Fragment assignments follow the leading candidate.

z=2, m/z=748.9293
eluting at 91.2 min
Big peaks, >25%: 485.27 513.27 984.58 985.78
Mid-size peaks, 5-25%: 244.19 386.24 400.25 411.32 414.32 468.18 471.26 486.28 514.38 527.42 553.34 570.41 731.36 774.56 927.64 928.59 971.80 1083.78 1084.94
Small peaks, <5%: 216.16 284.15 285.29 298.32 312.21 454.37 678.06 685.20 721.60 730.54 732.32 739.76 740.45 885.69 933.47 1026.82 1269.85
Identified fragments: 774.56 [y7]; 984.58 [y9]; 1083.78 [y10]; 1269.85 [y11]; 414.32 [b4]; 513.27 [b5]; 386.24 [a4]; 485.27 [a5]; 514.38 [b5 13C]; 985.78 [y9 13C]; 1084.94 [y10 13C]
Shortlist:
- GIGWVPIGSLD[+57.0215]VVK - 0.15
- [+57.0215]-GIGWVPIGSLDVVK - 0.15
- GIGWVPIGSLDVVK[+57.0215] - 0.05
- none of these - 0.65
Precursor neutral mass: 1495.844 Da

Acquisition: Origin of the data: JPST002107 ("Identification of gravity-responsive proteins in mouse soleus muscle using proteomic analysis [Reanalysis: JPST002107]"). Organism: Mus musculus. The protein sample was treated with trypsin for digestion. The instrument was LTQ Orbitrap Elite, and the fragmentation method was CID. The fragment scans are low resolution (about ±0.5 m/z).